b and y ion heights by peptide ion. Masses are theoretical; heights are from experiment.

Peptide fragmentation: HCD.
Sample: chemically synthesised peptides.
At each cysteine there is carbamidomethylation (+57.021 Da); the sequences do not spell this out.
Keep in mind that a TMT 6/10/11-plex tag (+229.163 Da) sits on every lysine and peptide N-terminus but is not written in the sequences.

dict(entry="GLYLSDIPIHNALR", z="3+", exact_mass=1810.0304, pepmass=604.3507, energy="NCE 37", peaks=[(175.119, 23, "y1"), (287.192, 6, "b1"), (288.203, 3, "y2"), (305.675, 59, "y5^2+"), (359.240, 8, "y3"), (362.217, 10, "y6^2+"), (400.276, 28, "b2"), (410.743, 46, "y7^2+"), (467.285, 7, "y8^2+"), (473.283, 32, "y4"), (563.339, 72, "b3"), (610.342, 56, "y5"), (676.423, 22, "b4"), (723.426, 20, "y6"), (762.425, 1, "b12^2+"), (763.455, 8, "b5"), (820.479, 78, "y7"), (878.482, 100, "b6"), (933.563, 3, "y8"), (991.566, 10, "b7"), (1048.590, 2, "y9"), (1135.622, 3, "y10"), (1201.703, 1, "b9")])

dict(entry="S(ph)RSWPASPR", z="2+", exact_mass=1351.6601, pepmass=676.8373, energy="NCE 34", peaks=[(175.119, 81, "y1"), (272.172, 91, "y2"), (359.204, 21, "y3"), (397.169, 7, "b1"), (430.241, 9, "y4"), (478.757, 33, "y8^2+"), (527.294, 100, "y5"), (713.373, 50, "y6"), (800.405, 74, "y7"), (956.506, 11, "y8")])

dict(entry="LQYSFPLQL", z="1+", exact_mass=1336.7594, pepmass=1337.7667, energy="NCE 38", peaks=[(260.160, 7, "y2"), (343.254, 70, "b1"), (373.245, 2, "y3"), (470.297, 7, "y4"), (471.313, 100, "b2"), (617.366, 2, "y5"), (634.376, 53, "b3"), (721.408, 68, "b4"), (868.477, 18, "b5"), (965.529, 2, "b6"), (1078.613, 2, "b7")])

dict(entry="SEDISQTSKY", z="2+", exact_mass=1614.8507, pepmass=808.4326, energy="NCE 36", peaks=[(317.202, 12, "b1"), (446.245, 13, "b2"), (539.339, 12, "y2"), (561.272, 100, "b3"), (626.371, 24, "y3"), (674.356, 24, "b4"), (717.896, 19, "b9^2+"), (727.419, 35, "y4"), (761.388, 19, "b5"), (855.477, 9, "y5"), (889.446, 21, "b6"), (942.509, 35, "y6"), (990.494, 16, "b7"), (1055.593, 30, "y7"), (1077.526, 9, "b8"), (1170.620, 10, "y8"), (1299.663, 8, "y9")])

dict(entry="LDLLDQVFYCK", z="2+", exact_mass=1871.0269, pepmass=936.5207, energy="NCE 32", peaks=[(343.254, 29, "b1"), (376.276, 29, "y1"), (458.281, 98, "b2"), (536.306, 42, "y2"), (571.365, 42, "b3"), (684.449, 34, "b4"), (699.370, 43, "y3"), (799.476, 100, "b5"), (846.438, 61, "y4"), (945.507, 21, "y5"), (1026.603, 38, "b7"), (1073.565, 55, "y6"), (1173.672, 22, "b8"), (1188.592, 30, "y7"), (1301.676, 17, "y8"), (1336.735, 10, "b9"), (1414.760, 22, "y9"), (1496.766, 4, "b10"), (1529.787, 15, "y10")])

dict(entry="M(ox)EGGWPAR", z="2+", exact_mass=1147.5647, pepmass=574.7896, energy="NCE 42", peaks=[(175.119, 100, "y1"), (246.156, 3, "y2"), (343.209, 21, "y3"), (377.206, 4, "b1"), (506.248, 2, "b2"), (529.288, 7, "y4"), (620.291, 8, "b4"), (643.331, 38, "y6"), (772.374, 21, "y7"), (806.370, 5, "b5")])